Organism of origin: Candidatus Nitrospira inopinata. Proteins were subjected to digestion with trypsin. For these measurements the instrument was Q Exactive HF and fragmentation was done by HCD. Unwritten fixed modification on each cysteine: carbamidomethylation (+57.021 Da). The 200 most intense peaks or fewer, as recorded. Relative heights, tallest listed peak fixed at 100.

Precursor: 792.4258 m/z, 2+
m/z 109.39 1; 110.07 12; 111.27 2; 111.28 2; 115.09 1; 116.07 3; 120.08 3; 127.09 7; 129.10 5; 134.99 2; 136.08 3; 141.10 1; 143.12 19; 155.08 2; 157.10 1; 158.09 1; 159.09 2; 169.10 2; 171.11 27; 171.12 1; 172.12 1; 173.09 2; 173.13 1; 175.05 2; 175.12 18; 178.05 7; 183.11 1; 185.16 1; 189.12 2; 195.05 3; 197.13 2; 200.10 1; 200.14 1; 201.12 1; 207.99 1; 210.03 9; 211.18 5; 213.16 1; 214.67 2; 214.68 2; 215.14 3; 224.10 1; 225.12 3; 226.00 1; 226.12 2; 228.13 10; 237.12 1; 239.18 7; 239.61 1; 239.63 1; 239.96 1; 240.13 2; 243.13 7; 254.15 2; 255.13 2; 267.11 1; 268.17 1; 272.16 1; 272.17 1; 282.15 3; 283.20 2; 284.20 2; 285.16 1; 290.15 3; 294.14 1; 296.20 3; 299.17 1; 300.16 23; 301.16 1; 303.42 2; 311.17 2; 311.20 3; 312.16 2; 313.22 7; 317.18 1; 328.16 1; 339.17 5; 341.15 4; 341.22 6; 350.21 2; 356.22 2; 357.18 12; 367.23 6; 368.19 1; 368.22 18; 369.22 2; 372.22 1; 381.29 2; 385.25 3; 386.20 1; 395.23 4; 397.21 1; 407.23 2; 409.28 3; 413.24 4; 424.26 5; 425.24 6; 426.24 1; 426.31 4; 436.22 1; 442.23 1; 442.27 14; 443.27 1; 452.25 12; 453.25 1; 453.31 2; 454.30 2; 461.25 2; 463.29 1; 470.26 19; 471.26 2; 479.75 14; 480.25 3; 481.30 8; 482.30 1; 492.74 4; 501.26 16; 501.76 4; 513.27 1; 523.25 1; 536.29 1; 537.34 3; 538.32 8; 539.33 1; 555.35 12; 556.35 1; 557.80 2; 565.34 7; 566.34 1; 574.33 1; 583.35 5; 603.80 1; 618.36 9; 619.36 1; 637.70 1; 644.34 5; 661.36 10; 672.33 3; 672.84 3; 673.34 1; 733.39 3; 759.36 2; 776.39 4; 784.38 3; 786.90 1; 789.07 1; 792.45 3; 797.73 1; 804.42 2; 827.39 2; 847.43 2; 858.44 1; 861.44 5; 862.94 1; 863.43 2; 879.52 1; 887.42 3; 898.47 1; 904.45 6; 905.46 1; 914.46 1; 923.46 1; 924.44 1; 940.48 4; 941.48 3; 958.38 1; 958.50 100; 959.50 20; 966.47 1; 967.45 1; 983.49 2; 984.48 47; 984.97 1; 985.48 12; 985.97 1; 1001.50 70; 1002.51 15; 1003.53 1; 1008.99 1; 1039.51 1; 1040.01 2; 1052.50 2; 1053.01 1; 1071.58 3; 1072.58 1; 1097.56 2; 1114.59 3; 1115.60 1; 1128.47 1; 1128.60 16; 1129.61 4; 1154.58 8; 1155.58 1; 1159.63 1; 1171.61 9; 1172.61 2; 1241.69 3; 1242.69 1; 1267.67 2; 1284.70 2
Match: GLELGLPGADSIK[+43.0058]DR
Confidence: 0.90
Molecular formula: C67H114N20O24 | Precursor error: +3.5 ppm | Backbone bonds with an ion: 13 of 14 | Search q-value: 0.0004 | Source protein: Putative agmatinase 2 (speB, A0A0S4KUT0) | Protein positions: 43-57 | Measured neutral mass: 1582.837 Da | Residues the ladder does not order: G1-L2
Matched peaks: 127.09 internal PG-CO, 143.12 a2, 155.08 internal PG, 158.09 y1-NH3, 171.11 b2, 172.12 b2 isotope, 173.13 internal SI-CO, 175.12 y1, 183.11 internal SI-H2O, 201.12 internal SI, 215.14 internal LE-CO, 225.12 internal LE-H2O, 226.12 internal PGA, 243.13 internal LE, 268.17 internal GLP, 272.16 a3, 282.15 b3-H2O, 284.20 internal LGL, 290.15 y2, 300.16 b3, 301.16 b3 isotope, 341.15 internal PGAD, 356.22 internal LEL, 372.22 internal SIK[+43.0058], 385.25 a4, 395.23 b4-H2O, 413.24 b4, 442.27 a5, 443.27 a5 isotope, 452.25 b5-H2O, 453.25 b5-H2O isotope, 461.25 y3, 470.26 b5, 471.26 b5 isotope, 492.74 y9-NH3++, 501.26 y9++, 501.76 y9++ isotope, 555.35 a6, 556.35 a6 isotope, 557.80 y10++, 565.34 b6-H2O, 566.34 b6-H2O isotope, 574.33 y4, 583.35 b6, 644.34 y5-NH3, 661.36 y5, 759.36 y6-NH3, 776.39 y6, 847.43 y7, 887.42 y8-NH3, 904.45 y8, 905.46 y8 isotope, 983.49 y9-H2O, 984.48 y9-NH3, 985.48 y9-NH3 isotope, 1001.50 y9, 1002.51 y9 isotope, 1097.56 y10-NH3, 1114.59 y10, 1115.60 y10 isotope, 1154.58 y11-NH3, 1155.58 y11-NH3 isotope, 1171.61 y11, 1172.61 y11 isotope, 1267.67 y12-NH3, 1284.70 y12